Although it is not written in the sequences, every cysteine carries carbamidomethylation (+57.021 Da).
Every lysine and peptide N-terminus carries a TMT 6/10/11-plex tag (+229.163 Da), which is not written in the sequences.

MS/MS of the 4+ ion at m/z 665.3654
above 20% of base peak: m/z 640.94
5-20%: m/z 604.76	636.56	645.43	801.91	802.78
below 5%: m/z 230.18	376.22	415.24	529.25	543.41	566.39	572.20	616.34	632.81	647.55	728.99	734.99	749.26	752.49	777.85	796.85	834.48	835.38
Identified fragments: none
Proposed peptide: no peptide assigned

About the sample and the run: Sample source (organism): Homo sapiens. Conditions of this sample: material: liver biopsy; clinical group: chronic hepatitis C virus infection; treatment: before and after direct-acting antiviral therapy mixed in TMT plex. Acquired on Orbitrap Fusion. Fragment tolerance: 0.5 m/z.